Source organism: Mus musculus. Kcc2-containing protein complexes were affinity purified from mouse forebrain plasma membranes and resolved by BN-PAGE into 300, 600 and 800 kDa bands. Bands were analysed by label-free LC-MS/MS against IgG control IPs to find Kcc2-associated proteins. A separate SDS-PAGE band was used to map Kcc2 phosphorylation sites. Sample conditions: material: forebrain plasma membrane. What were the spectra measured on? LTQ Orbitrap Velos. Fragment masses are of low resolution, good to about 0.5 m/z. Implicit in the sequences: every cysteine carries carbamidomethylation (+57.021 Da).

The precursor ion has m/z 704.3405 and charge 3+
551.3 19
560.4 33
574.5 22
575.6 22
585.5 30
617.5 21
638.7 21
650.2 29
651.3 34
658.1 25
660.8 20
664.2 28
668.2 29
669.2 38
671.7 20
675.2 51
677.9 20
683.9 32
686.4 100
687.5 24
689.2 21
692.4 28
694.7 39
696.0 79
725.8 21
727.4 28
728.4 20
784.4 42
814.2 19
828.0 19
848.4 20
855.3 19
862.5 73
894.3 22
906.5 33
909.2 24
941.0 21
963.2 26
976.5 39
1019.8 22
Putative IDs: not identified
Neutral mass: 2110.000 Da